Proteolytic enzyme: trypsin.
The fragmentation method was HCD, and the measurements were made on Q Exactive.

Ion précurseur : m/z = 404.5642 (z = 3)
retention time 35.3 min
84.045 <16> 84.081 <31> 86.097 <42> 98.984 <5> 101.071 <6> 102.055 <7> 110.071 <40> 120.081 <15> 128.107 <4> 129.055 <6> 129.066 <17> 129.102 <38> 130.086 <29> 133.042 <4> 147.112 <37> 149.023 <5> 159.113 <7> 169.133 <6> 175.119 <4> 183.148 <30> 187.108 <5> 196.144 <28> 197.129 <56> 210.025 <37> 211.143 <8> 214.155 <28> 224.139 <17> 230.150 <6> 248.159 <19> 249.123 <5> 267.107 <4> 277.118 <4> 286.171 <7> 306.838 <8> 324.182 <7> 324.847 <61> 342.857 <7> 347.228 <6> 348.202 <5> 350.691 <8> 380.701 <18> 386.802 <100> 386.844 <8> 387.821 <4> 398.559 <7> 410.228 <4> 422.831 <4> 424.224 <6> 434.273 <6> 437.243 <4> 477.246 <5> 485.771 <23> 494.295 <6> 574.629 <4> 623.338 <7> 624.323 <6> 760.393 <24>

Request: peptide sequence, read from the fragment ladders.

The 3+ precursor at m/z 404.5642 corresponds to a neutral mass of 1210.671 Da.

y ladder from the C-terminus, baseline water + proton = 19.018:
y1 147.112: +128.094 = K
y2 248.159: +101.047 = T
y3 347.228: +99.069 = V
y4 494.295: +147.067 = F
y5 623.338: +129.043 = E
y6 760.393: +137.055 = H
Step from the last y ion to MH+: 451.29 = a stretch of undetermined residues

From these steps alone: [451.29 Da]HEFVTK.

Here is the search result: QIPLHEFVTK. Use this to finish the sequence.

The gap of 451.29 is QIPL, calculated 451.279.
Peptide mass: 1210.671 Da (calculated).

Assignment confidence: 0.99
Interpreted peaks: 84.045: imm. E-H2O, 84.081: imm. K-NH3, 86.097: imm. L/I, 101.071: a1, 102.055: imm. E, 110.071: imm. H, 120.081: imm. F, 129.102: y1-H2O, 130.086: y1-NH3, 147.112: y1, 214.155: a2, 224.139: b2-H2O, 230.150: y2-H2O, 248.159: y2, 286.171: b5-H2O^2+, 324.182: y8^3+, 347.228: y3, 348.202: int PLH, 350.691: b6-H2O^2+, 380.701: y6^2+, 398.559: p-H2O^3+, 424.224: b7-H2O^2+, 434.273: b4-H2O, 437.243: y7^2+, 477.246: int PLHE, 485.771: y8^2+, 494.295: y4, 623.338: y5, 760.393: y6